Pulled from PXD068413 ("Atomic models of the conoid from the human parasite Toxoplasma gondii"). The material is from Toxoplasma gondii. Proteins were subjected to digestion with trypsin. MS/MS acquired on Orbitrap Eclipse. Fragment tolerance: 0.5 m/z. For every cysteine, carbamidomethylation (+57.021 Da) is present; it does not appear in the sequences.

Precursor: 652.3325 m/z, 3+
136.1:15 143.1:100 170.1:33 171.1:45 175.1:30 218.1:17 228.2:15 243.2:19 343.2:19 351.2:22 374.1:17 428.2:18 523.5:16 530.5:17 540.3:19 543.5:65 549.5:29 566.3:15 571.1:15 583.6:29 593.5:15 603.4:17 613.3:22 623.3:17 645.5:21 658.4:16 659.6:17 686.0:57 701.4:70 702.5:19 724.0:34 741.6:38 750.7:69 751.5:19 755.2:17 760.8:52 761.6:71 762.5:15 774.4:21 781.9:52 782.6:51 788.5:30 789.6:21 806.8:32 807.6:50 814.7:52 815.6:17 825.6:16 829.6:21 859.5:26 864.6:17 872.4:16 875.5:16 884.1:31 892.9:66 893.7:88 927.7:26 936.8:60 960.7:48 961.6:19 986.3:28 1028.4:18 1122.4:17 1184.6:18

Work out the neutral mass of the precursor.
1953.976 Da. Working: subtract the proton mass 1.00728 from the m/z, then multiply by 3.

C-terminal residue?
R, arginine.

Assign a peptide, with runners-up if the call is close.
1. GLGDIESVSHTASPGSSVVR - 99%

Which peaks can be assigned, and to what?
143.1 a2, 171.1 b2, 175.1 y1, 228.2 b3, 343.2 b4, 351.2 y7++, 549.5 y11++, 686.0 y14++, 701.4 y7, 702.5 y7 isotope, 750.7 y15++, 788.5 y8, 806.8 y16++, 859.5 y9, 864.6 y17++, 892.9 y18++, 960.7 y10, 961.6 y10 isotope, 1184.6 y12